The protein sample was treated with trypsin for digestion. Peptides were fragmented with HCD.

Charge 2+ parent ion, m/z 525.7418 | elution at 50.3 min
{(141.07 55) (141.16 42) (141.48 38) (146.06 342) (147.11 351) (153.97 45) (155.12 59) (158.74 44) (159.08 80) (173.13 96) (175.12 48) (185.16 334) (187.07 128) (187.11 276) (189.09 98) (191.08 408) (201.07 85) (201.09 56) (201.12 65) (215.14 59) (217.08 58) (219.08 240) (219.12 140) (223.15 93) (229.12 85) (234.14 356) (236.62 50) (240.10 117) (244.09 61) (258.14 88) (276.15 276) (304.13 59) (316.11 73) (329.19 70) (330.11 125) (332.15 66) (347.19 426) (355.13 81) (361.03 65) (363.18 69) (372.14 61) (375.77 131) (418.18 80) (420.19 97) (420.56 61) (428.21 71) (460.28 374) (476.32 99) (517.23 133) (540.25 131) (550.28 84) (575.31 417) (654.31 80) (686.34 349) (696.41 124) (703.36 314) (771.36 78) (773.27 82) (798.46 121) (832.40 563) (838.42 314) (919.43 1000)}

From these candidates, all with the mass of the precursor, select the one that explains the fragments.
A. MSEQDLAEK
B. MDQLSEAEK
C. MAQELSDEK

A, peptide MSEQDLAEK.

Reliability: near certain, 99%
Interpreted peaks: 147.11 (y1), 276.15 (y2), 347.19 (y3), 460.28 (y4), 575.31 (y5), 703.36 (y6), 832.40 (y7), 919.43 (y8), 219.08 (b2), 258.14 (y2-H2O), 329.19 (y3-H2O), 686.34 (y6-NH3), 201.07 (b2-H2O), 330.11 (b3-H2O), 191.08 (a2), 517.23 (parent-NH3++), 189.09 (int(SE-CO)), 201.09 (int(AE)), 201.12 (int(DL-CO)), 217.08 (int(SE)), 229.12 (int(DL)), 244.09 (int(QD)), 428.21 (int(QDLA))